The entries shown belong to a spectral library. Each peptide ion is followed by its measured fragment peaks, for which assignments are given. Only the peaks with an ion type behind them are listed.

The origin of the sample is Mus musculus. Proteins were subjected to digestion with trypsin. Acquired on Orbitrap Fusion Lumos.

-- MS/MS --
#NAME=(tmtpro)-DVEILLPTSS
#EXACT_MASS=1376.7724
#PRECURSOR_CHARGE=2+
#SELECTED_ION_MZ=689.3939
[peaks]
[305.213]=324 "intact tag"
[391.182]=392 "y4"
[420.241]=147 "b1"
[648.350]=719 "b3"
[761.434]=1000 "b4"
[874.517]=943 "b5"
[987.602]=249 "b6"
Estimated confidence: 0.98

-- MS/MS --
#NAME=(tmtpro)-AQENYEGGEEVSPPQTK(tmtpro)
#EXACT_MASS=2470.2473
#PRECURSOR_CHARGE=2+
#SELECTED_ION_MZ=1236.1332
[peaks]
[305.214]=86 "intact tag"
[376.252]=255 "b1"
[451.319]=177 "y1"
[504.309]=133 "b2"
[552.369]=112 "y2"
[633.354]=219 "b3"
[747.393]=100 "b4"
[777.481]=245 "y4"
[874.531]=1000 "y5"
[882.463]=150 "a5"
[910.458]=128 "b5"
[961.560]=266 "y6"
[1039.503]=178 "b6"
[1153.543]=89 "b8"
[1282.586]=130 "b9"
[1411.626]=143 "b10"
[1510.680]=104 "b11"
[1597.724]=191 "b12"
Estimated confidence: 0.99

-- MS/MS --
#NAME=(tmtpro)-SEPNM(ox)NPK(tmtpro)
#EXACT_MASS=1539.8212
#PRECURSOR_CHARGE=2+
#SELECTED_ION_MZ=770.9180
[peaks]
[305.214]=262 "intact tag"
[364.250]=83 "a1"
[392.247]=297 "b1"
[451.319]=159 "y1"
[493.294]=242 "a2"
[503.280]=60 "b2-18"
[521.289]=630 "b2"
[548.372]=1000 "y2"
[662.412]=81 "y3"
[732.384]=129 "b4"
[738.918]=158 "prec-64^2"
[745.454]=78 "y4-64"
[929.464]=127 "b6-64"
[956.549]=257 "y6-64"
Estimated confidence: 0.99

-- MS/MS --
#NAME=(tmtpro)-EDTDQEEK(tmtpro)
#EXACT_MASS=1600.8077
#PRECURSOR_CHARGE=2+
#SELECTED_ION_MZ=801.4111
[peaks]
[305.214]=588 "intact tag"
[434.257]=445 "b1"
[451.320]=655 "y1"
[549.284]=902 "b2"
[580.362]=410 "y2"
[650.332]=177 "b3"
[709.404]=211 "y3"
[765.359]=1000 "b4"
[819.457]=144 "y4-18"
[820.438]=322 "y4-17"
[837.463]=427 "y4"
[865.423]=156 "a5"
[893.415]=391 "b5"
[1022.460]=374 "b6"
[1053.536]=320 "y6"
[1151.501]=402 "b7"
Estimated confidence: 0.99

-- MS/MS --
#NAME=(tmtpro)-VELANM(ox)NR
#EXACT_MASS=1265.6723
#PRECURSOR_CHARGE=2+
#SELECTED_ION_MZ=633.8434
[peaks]
[158.092]=225 "y1-17"
[175.118]=803 "y1"
[272.134]=338 "y2-17"
[289.161]=396 "y2"
[305.213]=670 "intact tag"
[376.287]=421 "a1"
[404.282]=905 "b1"
[505.329]=757 "a2"
[533.324]=1000 "b2"
[646.408]=872 "b3"
[670.362]=599 "y6-64"
[717.445]=923 "b4"
[799.405]=714 "y7-64"
[803.492]=469 "a5"
[831.487]=653 "b5"
[914.525]=370 "b6-64"
Estimated confidence: 0.99